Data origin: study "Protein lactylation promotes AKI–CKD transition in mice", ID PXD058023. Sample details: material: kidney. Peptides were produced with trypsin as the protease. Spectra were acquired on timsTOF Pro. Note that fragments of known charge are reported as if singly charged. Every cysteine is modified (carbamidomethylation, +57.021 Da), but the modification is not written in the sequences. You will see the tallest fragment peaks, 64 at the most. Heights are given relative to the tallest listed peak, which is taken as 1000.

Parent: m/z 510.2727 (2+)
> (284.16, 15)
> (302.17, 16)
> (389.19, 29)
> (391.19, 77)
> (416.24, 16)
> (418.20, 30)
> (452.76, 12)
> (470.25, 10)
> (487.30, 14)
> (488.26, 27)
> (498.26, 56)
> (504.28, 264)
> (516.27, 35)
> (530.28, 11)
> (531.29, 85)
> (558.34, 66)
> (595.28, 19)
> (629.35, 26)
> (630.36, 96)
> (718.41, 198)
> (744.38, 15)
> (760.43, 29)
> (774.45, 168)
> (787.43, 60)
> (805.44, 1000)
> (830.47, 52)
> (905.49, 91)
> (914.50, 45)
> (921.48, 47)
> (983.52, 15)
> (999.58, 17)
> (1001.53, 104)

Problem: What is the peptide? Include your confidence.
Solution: DVSK[+86.0368]IDTR 0.90

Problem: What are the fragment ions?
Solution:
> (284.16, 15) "int. SK[+86.0368]-H2O"
> (302.17, 16) "int. SK[+86.0368]"
> (389.19, 29) "unknown"
> (391.19, 77) "y3"
> (416.24, 16) "unknown"
> (418.20, 30) "unknown"
> (452.76, 12) "y7++"
> (470.25, 10) "unknown"
> (487.30, 14) "unknown"
> (488.26, 27) "unknown"
> (498.26, 56) "b4-H2O"
> (504.28, 264) "y4"
> (516.27, 35) "b4"
> (530.28, 11) "int. SK[+86.0368]ID"
> (531.29, 85) "unknown"
> (558.34, 66) "unknown"
> (595.28, 19) "unknown"
> (629.35, 26) "b5"
> (630.36, 96) "unknown"
> (718.41, 198) "y5"
> (744.38, 15) "b6"
> (760.43, 29) "unknown"
> (774.45, 168) "unknown"
> (787.43, 60) "y6-H2O"
> (805.44, 1000) "y6"
> (830.47, 52) "unknown"
> (905.49, 91) "unknown"
> (914.50, 45) "unknown"
> (921.48, 47) "unknown"
> (983.52, 15) "unknown"
> (999.58, 17) "unknown"
> (1001.53, 104) "unknown"